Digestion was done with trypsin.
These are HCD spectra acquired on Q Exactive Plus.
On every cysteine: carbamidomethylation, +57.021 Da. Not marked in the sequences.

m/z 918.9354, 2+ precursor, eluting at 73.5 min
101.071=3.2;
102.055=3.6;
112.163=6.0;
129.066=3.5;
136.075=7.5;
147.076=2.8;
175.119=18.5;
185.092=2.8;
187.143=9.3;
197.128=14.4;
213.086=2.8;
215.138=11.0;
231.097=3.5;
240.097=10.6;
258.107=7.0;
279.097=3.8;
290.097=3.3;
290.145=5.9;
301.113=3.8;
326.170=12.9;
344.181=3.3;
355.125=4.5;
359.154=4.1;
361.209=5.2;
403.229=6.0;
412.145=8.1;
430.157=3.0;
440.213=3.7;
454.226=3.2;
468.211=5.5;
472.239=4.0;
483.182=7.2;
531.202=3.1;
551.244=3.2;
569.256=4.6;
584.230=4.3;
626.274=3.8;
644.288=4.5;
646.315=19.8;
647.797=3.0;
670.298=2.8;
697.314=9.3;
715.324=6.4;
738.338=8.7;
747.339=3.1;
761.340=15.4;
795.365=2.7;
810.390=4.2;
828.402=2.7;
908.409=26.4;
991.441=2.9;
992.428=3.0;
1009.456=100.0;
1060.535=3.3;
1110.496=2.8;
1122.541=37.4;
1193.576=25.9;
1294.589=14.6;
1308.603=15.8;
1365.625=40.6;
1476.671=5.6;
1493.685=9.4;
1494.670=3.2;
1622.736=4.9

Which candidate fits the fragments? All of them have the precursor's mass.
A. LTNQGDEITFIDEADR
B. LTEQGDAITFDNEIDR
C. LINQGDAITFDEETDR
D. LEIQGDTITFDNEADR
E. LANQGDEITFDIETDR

B; LTEQGDAITFDNEIDR.

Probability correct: 99%
Ions assigned: y1 at 175.119; y2 at 290.145; y3 at 403.229; y5 at 646.315; y6 at 761.340; y7 at 908.409; y8 at 1009.456; y9 at 1122.541; y10 at 1193.576; y11 at 1308.603; y12 at 1365.625; y13 at 1493.685; y13++ at 747.339; y14 at 1622.736; b2 at 215.138; b3 at 344.181; b4 at 472.239; b6 at 644.288; b7 at 715.324; b8 at 828.402; y8-H2O at 991.441; y8-NH3 at 992.428; y13-H2O++ at 738.338; b2-H2O at 197.128; b3-H2O at 326.170; b4-H2O at 454.226; b6-H2O at 626.274; b7-H2O at 697.314; b8-H2O at 810.390; a2 at 187.143; internal TE-H2O at 213.086; internal TE at 231.097; internal EQ-H2O at 240.097; internal EQ at 258.107; internal QGD at 301.113; internal TEQ at 359.154; internal EQGD at 430.157; imm Q at 101.071; imm E at 102.055